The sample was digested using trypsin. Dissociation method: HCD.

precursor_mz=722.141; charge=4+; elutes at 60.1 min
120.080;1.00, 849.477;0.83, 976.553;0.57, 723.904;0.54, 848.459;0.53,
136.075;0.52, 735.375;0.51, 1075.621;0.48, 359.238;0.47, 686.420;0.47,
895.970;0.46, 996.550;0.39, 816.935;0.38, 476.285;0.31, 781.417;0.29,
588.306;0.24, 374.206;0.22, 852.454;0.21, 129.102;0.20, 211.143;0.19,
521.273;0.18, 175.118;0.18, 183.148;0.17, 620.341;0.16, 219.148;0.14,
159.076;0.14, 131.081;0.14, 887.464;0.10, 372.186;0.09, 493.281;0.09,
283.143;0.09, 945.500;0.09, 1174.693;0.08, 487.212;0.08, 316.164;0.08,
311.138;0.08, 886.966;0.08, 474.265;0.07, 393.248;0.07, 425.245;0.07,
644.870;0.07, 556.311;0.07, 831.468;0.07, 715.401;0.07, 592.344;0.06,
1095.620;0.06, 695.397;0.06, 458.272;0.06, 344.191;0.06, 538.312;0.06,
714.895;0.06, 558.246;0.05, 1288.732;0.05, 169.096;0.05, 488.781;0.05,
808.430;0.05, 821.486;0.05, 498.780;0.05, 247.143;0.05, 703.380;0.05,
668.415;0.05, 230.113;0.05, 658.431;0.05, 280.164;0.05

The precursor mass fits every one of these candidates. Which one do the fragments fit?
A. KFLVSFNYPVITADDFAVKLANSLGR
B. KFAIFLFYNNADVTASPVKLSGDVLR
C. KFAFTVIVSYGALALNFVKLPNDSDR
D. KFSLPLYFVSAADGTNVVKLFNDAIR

Choose D, KFSLPLYFVSAADGTNVVKLFNDAIR.

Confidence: high, 99%
Ions assigned: 175.12 y1, 359.24 y3, 474.27 y4, 588.31 y5, 735.38 y6, 848.46 y7, 976.55 y8, 488.78 y8^2, 1075.62 y9, 538.31 y9^2, 1174.69 y10, 1288.73 y11, 644.87 y11^2, 695.40 y12^2, 723.90 y13^2, 781.42 y14^2, 816.94 y15^2, 852.45 y16^2, 895.97 y17^2, 945.50 y18^2, 476.29 b4, 686.42 b6, 849.48 b7, 425.25 b7^2, 996.55 b8, 498.78 b8^2, 1095.62 b9, 714.90 y13-H2O^2, 886.97 y17-H2O^2, 887.46 y17-NH3^2, 458.27 b4-H2O, 556.31 b5-NH3, 668.42 b6-H2O, 831.47 b7-H2O, 821.49 a7, 131.08 int SA-CO, 159.08 int SA, 183.15 int LP-CO, 211.14 int LP, 219.15 int FV-CO, 230.11 int SAA, 247.14 int FV, 283.14 int YF-CO, 311.14 int YF, 372.19 int GTNV, 374.21 int PLY, 521.27 int PLYF, 620.34 int PLYFV, 120.08 imm. F, 136.08 imm. Y, 715.40 y13-H2O^2 iso1